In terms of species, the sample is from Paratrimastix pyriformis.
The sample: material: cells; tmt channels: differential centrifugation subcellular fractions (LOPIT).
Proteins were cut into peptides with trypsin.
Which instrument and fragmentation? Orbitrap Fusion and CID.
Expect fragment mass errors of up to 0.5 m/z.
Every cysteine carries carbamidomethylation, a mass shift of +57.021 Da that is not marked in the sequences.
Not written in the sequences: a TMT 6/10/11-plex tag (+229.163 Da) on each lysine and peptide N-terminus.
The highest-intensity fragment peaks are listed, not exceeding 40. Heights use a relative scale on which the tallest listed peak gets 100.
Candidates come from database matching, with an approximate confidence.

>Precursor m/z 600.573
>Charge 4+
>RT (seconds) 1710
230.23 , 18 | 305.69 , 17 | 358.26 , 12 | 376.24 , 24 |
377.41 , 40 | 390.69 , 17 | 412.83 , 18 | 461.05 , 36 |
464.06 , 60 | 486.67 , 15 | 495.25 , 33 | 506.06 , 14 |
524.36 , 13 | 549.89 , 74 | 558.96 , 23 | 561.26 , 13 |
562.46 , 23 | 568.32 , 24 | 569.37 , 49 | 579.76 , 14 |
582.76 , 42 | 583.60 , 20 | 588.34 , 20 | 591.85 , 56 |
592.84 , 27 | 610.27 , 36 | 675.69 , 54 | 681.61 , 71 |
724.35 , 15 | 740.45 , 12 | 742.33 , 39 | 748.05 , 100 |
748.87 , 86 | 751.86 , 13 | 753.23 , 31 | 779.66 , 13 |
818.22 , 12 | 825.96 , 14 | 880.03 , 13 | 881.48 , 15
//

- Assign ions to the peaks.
  305.69  y3²⁺
358.26  b2
376.24  y1
377.41  b5²⁺
412.83  b6²⁺
464.06  y10³⁺
495.25  b3
506.06  b8²⁺
549.89  y13³⁺
610.27  y3
681.61  y16³⁺
740.45  b12²⁺
753.23  b5
881.48  b7

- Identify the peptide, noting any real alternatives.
    GAHEEAGEQQGRPGRPHK - 99%

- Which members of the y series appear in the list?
  y1, y3, y10, y13 and y16.

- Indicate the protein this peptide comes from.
  Clusterin-associated protein 1 (PAPYR_6152, A0ABQ8UN78), residues 358 to 375.